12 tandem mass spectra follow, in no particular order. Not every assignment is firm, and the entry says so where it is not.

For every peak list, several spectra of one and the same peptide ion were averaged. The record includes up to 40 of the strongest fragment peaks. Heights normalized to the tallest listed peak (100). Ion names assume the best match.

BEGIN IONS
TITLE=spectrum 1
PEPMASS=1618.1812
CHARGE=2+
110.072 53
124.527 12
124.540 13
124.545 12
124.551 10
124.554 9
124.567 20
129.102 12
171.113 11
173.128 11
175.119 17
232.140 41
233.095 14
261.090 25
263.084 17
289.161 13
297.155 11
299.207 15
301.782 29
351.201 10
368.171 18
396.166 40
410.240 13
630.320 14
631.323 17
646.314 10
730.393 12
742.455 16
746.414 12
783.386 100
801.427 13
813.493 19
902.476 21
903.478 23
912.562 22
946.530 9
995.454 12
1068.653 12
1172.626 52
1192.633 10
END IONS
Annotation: {"y1 +R": 175.119, "y2 +N": 289.161, "y5 +VEE": 646.314, "y8 +PDH": 995.454, "b2 +IG": 171.113, "H immonium": 110.072}
Matches: {"IGGVS(+79.97)LPPY(+79.97)DSLNLGAHCGDNPDHVEENR": "35%", "IGGVS(+79.97)LPPYDS(+79.97)LNLGAHCGDNPDHVEENR": "15%", "IGGVSLPPY(+79.97)DS(+79.97)LNLGAHCGDNPDHVEENR": "10%"}
Same sequence; the site is what is uncertain.

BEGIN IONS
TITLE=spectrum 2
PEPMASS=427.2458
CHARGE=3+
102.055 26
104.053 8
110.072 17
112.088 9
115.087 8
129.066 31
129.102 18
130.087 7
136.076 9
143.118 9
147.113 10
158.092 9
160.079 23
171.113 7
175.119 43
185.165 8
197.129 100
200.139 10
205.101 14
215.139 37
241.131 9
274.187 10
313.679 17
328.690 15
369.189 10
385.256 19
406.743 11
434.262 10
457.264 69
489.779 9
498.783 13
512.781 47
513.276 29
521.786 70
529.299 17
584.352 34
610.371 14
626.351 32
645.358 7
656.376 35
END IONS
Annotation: {"y1 +R": 175.119, "y2 +V": 274.187, "y1-NH3": 158.092, "a1": 102.055, "a2": 215.139, "H immonium": 110.072, "R-NH3 immonium": 112.088}
Matches: {"ELNKHRDIVR": "60%"}

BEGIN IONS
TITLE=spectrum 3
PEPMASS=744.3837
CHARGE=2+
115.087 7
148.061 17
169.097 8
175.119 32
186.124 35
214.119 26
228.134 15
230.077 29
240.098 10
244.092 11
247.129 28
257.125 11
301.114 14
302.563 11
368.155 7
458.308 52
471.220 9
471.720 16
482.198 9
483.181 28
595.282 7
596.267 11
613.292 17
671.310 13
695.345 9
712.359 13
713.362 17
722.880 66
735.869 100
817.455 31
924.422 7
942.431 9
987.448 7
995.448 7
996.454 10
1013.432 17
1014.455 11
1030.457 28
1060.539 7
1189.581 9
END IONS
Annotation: {"y1 +R": 175.119, "y4 +VAL": 458.308, "y7 +PFD": 817.455, "y9 +NE": 1060.539, "y10 +E": 1189.581, "b5": 671.310, "b8 +PFD": 1030.457, "b8-NH3": 1013.432, "a1": 115.087, "precursor-NH3++": 735.869}
Matches: {"(+43.01)-VRENEPFDVALR": "90%"}
Modifications: carbamylation on the N-terminus; Elemental formula: C64H102N20O21

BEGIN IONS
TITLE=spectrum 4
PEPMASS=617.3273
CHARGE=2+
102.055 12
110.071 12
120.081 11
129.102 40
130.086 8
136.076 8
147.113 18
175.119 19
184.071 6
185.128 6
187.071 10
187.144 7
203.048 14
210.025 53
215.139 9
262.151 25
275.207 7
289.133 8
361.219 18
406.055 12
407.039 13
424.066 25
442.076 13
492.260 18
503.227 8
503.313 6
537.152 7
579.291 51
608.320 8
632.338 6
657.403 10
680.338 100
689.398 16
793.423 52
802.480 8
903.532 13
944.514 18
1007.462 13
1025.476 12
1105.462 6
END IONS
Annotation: {"y1 +K": 147.113, "y2 +K": 275.207, "y4 +DI": 503.313, "y5 +W": 689.398, "y6 +I": 802.480, "y7 +T": 903.532, "y1-H2O": 129.102, "y1-NH3": 130.086, "b3-H2O": 184.071, "precursor-H2O++": 608.320, "E immonium": 102.055}
Matches: {"GSGETIWDIKK": "90%"}
Modifications: none; Elemental formula: C55H88N14O18

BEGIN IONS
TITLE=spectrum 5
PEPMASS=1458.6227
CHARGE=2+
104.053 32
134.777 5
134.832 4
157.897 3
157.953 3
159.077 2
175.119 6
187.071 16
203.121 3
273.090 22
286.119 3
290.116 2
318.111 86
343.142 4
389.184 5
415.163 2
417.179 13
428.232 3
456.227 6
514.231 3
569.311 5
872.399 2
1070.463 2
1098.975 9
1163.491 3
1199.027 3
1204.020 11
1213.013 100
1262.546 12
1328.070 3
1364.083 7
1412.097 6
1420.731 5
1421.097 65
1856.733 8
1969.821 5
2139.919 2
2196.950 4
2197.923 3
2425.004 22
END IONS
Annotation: {"y1 +R": 175.119, "b2 +DA": 187.071, "b3 +M": 318.111, "b4 +V": 417.179, "b5 +P": 514.231, "b9": 872.399, "y17-H2O": 2139.919, "y18-H2O": 2196.950, "y18-NH3": 2197.923, "y18-H2O++": 1098.975, "a2": 159.077, "a3": 290.116, "a4": 389.184, "internal PMG": 286.119, "internal PMGG": 343.142, "internal PMGGL": 456.227, "internal PMGGLL": 569.311, "M immonium": 104.053}
Matches: {"DAMVPMGGLLCM(+15.99)KDDSFFDVYTEC(+57.02)R": "85%"}
Modifications: oxidation on M12 and carbamidomethylation on C24; Elemental formula: C124H190N30O41S5

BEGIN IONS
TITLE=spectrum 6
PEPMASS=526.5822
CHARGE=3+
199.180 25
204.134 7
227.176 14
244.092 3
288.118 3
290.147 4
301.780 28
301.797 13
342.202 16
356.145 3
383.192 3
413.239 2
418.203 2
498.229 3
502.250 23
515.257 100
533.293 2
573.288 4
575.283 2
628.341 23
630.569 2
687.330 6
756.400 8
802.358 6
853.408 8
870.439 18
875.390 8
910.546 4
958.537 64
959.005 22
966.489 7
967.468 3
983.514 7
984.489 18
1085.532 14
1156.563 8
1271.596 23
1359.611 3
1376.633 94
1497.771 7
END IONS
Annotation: {"y2 +DR": 290.147, "y3 +Q": 418.203, "y4 +P": 515.257, "y5 +L": 628.341, "y6 +Q": 756.400, "y7 +N": 870.439, "y8 +N": 984.489, "b2 +IL": 227.176, "b3 +D": 342.202, "b4 +A": 413.239, "y4-NH3": 498.229, "y7-NH3": 853.408, "a2": 199.180, "internal QD": 244.092}
Matches: {"ILDAT(+79.97)NNQLPQDR": "99%"}
Modifications: phosphorylation on T5; Elemental formula: C62H105N20O26P

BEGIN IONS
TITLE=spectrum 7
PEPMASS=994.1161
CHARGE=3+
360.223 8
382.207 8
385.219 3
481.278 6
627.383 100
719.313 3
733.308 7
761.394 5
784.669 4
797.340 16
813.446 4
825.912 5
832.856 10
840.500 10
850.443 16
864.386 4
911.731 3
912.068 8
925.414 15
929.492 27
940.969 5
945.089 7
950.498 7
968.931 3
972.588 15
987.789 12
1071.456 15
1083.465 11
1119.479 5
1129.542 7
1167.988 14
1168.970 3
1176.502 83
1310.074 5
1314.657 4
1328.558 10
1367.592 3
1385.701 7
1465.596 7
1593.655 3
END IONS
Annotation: {"y3 +NVK": 360.223, "y6 +PGL": 627.383, "y8 +AD": 813.446, "y11 +SND": 1129.542, "b3 +LRD": 385.219, "y20-H2O++": 1119.479, "b20-NH3++": 1168.970, "internal PGLN": 382.207, "internal PGLNV": 481.278}
Matches: {"LRDNPEC(+58.01)ADQEHQAK(+58.01)SNDADPGLNVK": "60%"}

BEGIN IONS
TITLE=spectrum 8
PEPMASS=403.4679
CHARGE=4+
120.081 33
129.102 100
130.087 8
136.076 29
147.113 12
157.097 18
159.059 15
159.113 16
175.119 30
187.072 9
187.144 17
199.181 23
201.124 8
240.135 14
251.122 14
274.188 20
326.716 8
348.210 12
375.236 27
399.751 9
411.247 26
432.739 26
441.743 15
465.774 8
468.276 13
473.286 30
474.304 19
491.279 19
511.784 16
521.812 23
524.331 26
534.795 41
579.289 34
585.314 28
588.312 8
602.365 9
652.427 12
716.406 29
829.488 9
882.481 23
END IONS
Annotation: {"y1 +R": 175.119, "y2 +V": 274.188, "y3 +H": 411.247, "y4 +L": 524.331, "y5 +K": 652.427, "y5++": 326.716, "y7 +S(+27.99)D": 882.481, "y7++": 441.743, "y8++ +V": 491.279, "y9++ +S": 534.795, "y10++ +T": 585.314, "b2 +GV": 157.097, "y7-H2O++": 432.739, "a2": 129.102, "internal EG": 187.072, "internal VT": 201.124}
Matches: {"GVEGVTSVS(+27.99)DKLHVR": "99%"}
Modifications: formylation on S9; Elemental formula: C68H115N21O24

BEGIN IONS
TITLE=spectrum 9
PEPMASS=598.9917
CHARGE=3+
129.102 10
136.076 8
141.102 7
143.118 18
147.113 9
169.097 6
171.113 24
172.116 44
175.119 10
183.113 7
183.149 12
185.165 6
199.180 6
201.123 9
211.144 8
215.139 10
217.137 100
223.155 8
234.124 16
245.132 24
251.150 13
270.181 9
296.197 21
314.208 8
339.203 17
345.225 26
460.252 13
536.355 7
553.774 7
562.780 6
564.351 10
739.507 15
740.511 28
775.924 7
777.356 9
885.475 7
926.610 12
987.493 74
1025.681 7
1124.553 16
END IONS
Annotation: {"y1 +R": 175.119, "y3 +GL": 345.225, "y4 +D": 460.252, "y7 +AMD": 777.356, "y9 +PI": 987.493, "y10 +H": 1124.553, "y10++": 562.780, "y14++": 775.924, "b2 +(+14.02)-MV": 245.132, "y10-H2O++": 553.774, "a2": 217.137, "internal GL-CO": 143.118, "internal GL": 171.113, "internal VT-H2O": 183.113, "internal PI-CO": 183.149, "internal VT": 201.123, "internal PI": 211.144, "internal TL": 215.139, "internal IH-CO": 223.155, "internal IH": 251.150, "internal VTL-H2O": 296.197, "internal VTL": 314.208}
Matches: {"(+14.02)-MVVTLIHPIAMDDGLR": "90%"}
Modifications: methylation on the N-terminus; Elemental formula: C79H135N21O22S2

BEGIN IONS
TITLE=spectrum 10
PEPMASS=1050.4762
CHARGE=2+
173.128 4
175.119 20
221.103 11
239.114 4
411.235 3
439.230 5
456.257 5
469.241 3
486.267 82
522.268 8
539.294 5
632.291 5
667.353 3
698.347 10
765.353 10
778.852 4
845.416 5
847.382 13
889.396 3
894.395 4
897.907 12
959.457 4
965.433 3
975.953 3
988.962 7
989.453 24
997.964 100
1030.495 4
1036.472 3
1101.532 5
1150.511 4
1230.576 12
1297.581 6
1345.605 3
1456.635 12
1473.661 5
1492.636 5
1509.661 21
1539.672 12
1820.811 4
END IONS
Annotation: {"y1 +R": 175.119, "y4 +PVD": 486.267, "y6 +PD": 698.347, "y7 +F": 845.416, "y8 +N": 959.457, "y9 +A": 1030.495, "y10 +A": 1101.532, "y11 +E": 1230.576, "y12 +D": 1345.605, "y13 +Q": 1473.661, "b4": 439.230, "y4-NH3": 469.241, "y13-NH3": 1456.635, "a2": 173.128, "a4": 411.235, "internal TH-H2O": 221.103, "internal TH": 239.114}
Matches: {"TVTHM(+57.02)QDEAANFPDPVDR": "95%"}
Modifications: carbamidomethylation on M5; Elemental formula: C88H134N26O32S

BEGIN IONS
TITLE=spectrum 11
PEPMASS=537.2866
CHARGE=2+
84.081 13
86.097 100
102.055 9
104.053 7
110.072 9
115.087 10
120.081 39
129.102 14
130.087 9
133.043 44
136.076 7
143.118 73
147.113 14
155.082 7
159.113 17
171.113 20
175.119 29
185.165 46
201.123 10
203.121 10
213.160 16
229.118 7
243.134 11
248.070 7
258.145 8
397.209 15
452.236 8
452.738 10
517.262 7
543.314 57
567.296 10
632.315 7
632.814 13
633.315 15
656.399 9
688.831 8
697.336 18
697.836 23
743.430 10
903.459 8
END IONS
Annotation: {"y1 +K": 147.113, "y5": 543.314, "y6 +L": 656.399, "y7 +S": 743.430, "y8 +C(+57.02)": 903.459, "y8++": 452.236, "b2 +GL": 171.113, "y1-H2O": 129.102, "y1-NH3": 130.087, "y2-H2O": 258.145, "a2": 143.118, "internal PG": 155.082, "internal SL": 201.123, "internal LE": 243.134, "internal C(+57.02)S": 248.070, "internal PGLE": 397.209, "K-NH3 immonium": 84.081, "L/I immonium": 86.097, "E immonium": 102.055, "C(cam) immonium": 133.043}
Matches: {"GLC(+57.02)SLPGLEK": "99%"}
Modifications: carbamidomethylation on C3; Elemental formula: C46H80N12O15S

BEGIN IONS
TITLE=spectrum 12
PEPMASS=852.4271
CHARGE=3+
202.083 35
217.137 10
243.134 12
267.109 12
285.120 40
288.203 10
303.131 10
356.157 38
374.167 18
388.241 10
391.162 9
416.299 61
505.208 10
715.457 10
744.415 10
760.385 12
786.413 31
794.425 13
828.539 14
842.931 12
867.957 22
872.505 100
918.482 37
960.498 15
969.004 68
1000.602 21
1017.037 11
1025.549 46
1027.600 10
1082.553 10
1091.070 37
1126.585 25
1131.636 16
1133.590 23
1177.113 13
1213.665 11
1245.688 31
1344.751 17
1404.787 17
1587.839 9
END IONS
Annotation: {"y3 +LRK": 416.299, "y7": 872.505, "y8 +K": 1000.602, "y9 +M": 1131.636, "y10 +N": 1245.688, "y11 +V": 1344.751, "y13 +NE": 1587.839, "y13++": 794.425, "b2 +NS": 202.083, "b3 +T": 303.131, "b4 +A": 374.167, "b5 +M": 505.208, "y16-H2O++": 960.498, "y17-H2O++": 1017.037, "y18-H2O++": 1082.553, "b3-H2O": 285.120, "b4-H2O": 356.157, "internal STAM": 391.162}
Matches: {"NSTAMLTTF(+0.98)NEVNMKPIMDLRK": "99%"}
Modifications: deamidation on F9; Elemental formula: C109H183N29O35S3

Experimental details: Derived from Escherichia coli. Which fragmentation method? HCD.